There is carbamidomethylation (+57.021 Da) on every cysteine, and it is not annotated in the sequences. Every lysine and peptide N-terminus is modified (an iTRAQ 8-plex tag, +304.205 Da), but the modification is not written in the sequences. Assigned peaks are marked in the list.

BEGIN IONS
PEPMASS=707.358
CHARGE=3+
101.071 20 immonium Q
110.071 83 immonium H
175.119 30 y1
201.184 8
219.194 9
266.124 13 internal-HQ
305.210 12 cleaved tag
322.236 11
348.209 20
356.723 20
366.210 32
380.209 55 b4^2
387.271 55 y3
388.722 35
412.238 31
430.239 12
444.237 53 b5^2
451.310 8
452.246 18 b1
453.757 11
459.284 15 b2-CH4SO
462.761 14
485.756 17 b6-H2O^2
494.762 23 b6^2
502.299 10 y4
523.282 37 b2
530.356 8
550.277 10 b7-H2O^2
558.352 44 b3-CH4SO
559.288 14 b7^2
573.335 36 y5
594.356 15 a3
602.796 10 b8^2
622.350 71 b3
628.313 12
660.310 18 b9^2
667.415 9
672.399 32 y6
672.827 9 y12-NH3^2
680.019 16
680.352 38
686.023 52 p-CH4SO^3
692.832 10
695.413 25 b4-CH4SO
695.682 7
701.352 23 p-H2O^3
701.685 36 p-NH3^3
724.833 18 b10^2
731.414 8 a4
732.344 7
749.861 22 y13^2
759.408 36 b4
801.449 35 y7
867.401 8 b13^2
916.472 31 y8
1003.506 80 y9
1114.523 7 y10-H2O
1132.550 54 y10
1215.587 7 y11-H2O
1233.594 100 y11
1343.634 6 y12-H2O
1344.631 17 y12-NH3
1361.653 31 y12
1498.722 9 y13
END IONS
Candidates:
1. M[Oxidation]AVHQTESDEVADVLR, 0.99
PTMs: oxidation on M1; Formula: C81[13C]7H146N25[15N]O32S; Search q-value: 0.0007; Species: Phaeodactylum tricornutum; Order not fixed by the main ion series: V14-L15

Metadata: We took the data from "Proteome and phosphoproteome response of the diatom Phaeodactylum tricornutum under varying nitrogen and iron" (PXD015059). The sample was prepared from Phaeodactylum tricornutum. Peptides were generated by digestion with trypsin. Which instrument? LTQ Orbitrap Velos.